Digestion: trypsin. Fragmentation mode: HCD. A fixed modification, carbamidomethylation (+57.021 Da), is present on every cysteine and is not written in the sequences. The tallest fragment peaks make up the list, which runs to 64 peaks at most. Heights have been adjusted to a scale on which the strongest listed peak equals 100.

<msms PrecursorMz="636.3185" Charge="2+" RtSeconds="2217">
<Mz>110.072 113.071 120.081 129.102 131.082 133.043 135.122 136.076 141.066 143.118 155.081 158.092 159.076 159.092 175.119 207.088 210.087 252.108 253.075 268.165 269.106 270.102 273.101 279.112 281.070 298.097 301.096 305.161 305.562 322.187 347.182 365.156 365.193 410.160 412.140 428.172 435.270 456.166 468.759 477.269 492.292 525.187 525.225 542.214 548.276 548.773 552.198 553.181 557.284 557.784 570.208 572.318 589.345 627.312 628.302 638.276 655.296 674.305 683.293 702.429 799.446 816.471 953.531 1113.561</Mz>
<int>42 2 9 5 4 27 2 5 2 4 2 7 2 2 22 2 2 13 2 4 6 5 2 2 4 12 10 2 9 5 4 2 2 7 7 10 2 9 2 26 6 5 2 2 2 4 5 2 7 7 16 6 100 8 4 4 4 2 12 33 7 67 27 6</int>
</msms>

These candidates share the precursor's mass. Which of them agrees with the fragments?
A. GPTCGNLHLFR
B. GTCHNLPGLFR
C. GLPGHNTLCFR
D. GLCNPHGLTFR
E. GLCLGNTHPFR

It's B: GTCHNLPGLFR. Matches (b and y ions) = 5 for A, 15 for B, 3 for C, 2 for D and 2 for E.

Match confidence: 0.99
Peak annotations: 175.119 (y1), 322.187 (y2), 435.270 (y3), 492.292 (y4), 589.345 (y5), 702.429 (y6), 816.471 (y7), 953.531 (y8), 477.269 (y8^2), 1113.561 (y9), 557.284 (y9^2), 159.076 (b2), 456.166 (b4), 570.208 (b5), 683.293 (b6), 158.092 (y1-NH3), 305.161 (y2-NH3), 572.318 (y5-NH3), 799.446 (y7-NH3), 468.759 (y8-NH3^2), 548.773 (y9-NH3^2), 141.066 (b2-H2O), 301.096 (b3-H2O), 552.198 (b5-H2O), 553.181 (b5-NH3), 131.082 (a2), 428.172 (a4), 542.214 (a5), 655.296 (a6), 627.312 (parent-H2O^2), 155.081 (int. PG), 252.108 (int. HN), 268.165 (int. LPG), 270.102 (int. CH-CO), 298.097 (int. CH), 365.193 (int. HNL), 412.140 (int. CHN), 525.225 (int. CHNL), 110.072 (Imm-H), 120.081 (Imm-F), 133.043 (Imm-C(cam)), 557.784 (y9^2+i)